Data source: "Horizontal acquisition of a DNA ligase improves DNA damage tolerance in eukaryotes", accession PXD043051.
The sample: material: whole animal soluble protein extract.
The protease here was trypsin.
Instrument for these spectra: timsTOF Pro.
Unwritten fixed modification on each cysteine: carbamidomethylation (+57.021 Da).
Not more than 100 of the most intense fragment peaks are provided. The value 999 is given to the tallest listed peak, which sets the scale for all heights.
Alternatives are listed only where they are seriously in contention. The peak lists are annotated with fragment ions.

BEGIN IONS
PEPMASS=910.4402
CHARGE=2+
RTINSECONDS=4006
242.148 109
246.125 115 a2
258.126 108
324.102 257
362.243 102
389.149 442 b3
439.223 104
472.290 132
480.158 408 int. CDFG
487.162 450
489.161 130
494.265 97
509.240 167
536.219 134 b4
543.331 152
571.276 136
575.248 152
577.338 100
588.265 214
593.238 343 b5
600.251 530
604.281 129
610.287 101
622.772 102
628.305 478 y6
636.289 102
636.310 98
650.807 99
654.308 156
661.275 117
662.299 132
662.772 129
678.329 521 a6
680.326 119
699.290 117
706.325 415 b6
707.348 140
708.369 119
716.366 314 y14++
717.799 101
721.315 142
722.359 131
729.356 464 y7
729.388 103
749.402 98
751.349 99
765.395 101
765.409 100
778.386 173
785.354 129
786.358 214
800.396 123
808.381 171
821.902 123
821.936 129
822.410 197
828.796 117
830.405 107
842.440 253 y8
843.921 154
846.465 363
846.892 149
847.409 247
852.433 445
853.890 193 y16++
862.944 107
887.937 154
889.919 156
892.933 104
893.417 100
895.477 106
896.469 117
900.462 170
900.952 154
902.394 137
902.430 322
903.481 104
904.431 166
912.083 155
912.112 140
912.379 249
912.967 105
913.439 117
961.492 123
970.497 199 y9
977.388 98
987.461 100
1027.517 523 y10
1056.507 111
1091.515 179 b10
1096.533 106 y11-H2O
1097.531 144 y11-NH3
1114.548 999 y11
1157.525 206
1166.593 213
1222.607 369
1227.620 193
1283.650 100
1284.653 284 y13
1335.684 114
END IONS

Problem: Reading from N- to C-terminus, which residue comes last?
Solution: The residue is threonine (T).

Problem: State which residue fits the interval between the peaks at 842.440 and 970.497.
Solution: Gap of 128.057 observed, consistent with residue mass 128.059 for glutamine (Q).

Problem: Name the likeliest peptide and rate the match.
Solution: ICDFGISGQLTNSVAHT
ID confidence: very strong

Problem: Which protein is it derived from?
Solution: mitogen-activated protein kinase kinase (EDS130_LOCUS26418, A0A814MR45, Adineta ricciae), residues 211 to 227 (other genes whose proteins hold it: 3).

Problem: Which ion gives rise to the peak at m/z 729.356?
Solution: Peak m/z 729.356 -> y7: the last 7 residues (TNSVAHT), charge 1+.

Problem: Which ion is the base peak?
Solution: For m/z 1114.548, the assignment is y11: the last 11 residues (SGQLTNSVAHT), charge 1+.